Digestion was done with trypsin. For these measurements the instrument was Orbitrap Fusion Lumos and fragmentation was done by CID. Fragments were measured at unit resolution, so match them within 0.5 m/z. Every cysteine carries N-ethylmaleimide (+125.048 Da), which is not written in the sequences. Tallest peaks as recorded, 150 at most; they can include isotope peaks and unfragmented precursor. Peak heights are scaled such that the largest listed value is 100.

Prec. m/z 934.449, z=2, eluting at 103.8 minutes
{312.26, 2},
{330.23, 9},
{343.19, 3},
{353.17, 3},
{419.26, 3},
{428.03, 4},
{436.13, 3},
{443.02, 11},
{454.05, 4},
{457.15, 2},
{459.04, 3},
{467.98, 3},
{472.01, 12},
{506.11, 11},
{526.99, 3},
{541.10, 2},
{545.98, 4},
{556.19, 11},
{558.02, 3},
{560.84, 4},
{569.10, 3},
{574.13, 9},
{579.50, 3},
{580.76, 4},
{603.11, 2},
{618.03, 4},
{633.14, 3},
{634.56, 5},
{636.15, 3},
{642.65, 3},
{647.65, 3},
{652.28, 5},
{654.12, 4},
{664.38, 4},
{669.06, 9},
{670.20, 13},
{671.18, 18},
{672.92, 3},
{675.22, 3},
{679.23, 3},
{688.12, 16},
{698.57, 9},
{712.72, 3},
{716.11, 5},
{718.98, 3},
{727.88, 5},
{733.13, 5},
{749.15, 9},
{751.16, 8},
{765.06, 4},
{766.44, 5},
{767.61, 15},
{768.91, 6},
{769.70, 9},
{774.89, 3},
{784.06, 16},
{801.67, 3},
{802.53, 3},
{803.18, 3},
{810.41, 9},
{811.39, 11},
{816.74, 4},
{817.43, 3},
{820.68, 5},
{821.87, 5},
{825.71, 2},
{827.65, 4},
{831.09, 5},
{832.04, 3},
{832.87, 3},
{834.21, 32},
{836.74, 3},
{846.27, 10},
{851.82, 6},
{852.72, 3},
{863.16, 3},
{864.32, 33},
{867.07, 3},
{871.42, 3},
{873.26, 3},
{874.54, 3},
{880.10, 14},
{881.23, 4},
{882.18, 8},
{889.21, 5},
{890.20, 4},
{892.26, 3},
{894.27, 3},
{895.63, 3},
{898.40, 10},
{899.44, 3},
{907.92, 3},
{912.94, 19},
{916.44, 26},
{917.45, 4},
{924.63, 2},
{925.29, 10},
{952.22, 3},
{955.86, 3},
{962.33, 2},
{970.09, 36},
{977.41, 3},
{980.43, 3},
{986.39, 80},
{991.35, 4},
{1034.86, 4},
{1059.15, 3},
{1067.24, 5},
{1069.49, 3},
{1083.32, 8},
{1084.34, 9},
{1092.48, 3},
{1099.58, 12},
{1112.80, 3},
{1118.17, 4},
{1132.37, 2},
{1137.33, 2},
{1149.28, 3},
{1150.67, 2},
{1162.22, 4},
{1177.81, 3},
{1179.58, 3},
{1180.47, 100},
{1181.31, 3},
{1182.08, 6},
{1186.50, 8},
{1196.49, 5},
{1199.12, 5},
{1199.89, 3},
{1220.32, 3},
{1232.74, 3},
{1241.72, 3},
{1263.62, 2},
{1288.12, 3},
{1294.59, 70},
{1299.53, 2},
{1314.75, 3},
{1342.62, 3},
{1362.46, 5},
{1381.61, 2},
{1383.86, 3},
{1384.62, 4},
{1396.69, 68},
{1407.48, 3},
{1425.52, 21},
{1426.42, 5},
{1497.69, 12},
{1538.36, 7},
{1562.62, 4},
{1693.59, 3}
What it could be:
#1 TVEIMNPLGEDYSIMR: 99%
Mods: none | Theoretical neutral mass: 1866.8856 Da | Intensity explained: 42% | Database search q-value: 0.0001
Assigned peaks:
- y4, 506.11
- y5, 669.06
- y6, 784.06
- y7, 912.94
- y8, 970.09
- y9, 1083.32
- y10, 1180.47
- y11, 1294.59
- y12, 1425.52
- y13^2, 769.70
- y14^2, 834.21
- b3, 330.23
- b4, 443.02
- b5, 574.13
- b6, 688.12
- b8, 898.40
- b10, 1084.34
- b12, 1362.46
- b14, 1562.62
- b15, 1693.59
- y8-H2O, 952.22
- y12-H2O, 1407.48
- b5-H2O, 556.19
- b6-H2O, 670.20
- b6-NH3, 671.18
- b8-H2O, 880.10
- b10-NH3, 1067.24
- precursor-H2O^2, 925.29
- b8 isotope, 899.44
- y12 isotope, 1426.42